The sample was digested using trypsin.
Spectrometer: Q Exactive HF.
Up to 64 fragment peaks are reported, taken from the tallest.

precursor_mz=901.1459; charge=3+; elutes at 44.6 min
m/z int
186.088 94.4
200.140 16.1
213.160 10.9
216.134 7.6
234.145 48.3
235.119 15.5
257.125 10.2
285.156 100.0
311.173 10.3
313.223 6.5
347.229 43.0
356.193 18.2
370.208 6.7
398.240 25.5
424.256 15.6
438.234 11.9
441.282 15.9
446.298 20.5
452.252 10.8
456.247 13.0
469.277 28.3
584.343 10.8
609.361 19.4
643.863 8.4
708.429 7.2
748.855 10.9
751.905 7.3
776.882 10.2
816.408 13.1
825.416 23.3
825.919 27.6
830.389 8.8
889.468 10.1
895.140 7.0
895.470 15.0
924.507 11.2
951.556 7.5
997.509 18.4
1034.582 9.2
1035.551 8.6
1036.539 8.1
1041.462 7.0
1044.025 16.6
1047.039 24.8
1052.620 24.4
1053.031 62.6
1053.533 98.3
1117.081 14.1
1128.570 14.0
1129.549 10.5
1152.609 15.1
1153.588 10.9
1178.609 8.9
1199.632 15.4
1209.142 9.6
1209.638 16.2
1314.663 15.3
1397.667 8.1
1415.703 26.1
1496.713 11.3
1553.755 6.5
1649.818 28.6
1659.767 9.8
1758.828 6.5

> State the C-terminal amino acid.
Lysine (K)

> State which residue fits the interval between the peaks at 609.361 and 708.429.
The residue mass of valine (V) is 99.068, which matches the gap of 99.068.

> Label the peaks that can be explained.
b2 186.088
internal-AK 200.140
internal-VL 213.160
y2-H2O 216.134
y2 234.145
internal-PH 235.119
b3 285.156
internal-LAK 313.223
y3 347.229
internal-KPGS 370.208
b4 398.240
a5 441.282
y4 446.298
b5-NH3 452.252
internal-PGSIT 456.247
b5 469.277
y5 609.361
b13++ 643.863
y6 708.429
b15++ 751.905
y13++ 776.882
y14-H2O++ 816.408
y14++ 825.416
y14++ M+1 825.919
b17++ 889.468
prec-H2O+++ 895.140
prec-NH3+++ 895.470
y8 924.507
b10 951.556
b19++ 997.509
y19-H2O++ 1044.025
b20++ 1047.039
b11 1052.620
y19++ 1053.031
y19++ M+1 1053.533
y20++ 1117.081
b21++ 1128.570
y21++ 1152.609
y10 1199.632
y22++ 1209.142
y22++ M+1 1209.638
y11 1314.663
y12 1415.703
y14 1649.818

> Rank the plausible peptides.
GQVLAKPGSITPHTDFQSEVYVLSK
Posterior probability: 99%

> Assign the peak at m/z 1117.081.
The peak at m/z 1117.081 is y20++: the last 20 residues (KPGSITPHTDFQSEVYVLSK), charge 2+.

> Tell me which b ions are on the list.
b2, b3, b4, b5, b10, b11, b13, b15, b17, b19, b20 and b21.

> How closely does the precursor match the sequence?
Expected m/z 901.1447; deviation +1.3 ppm.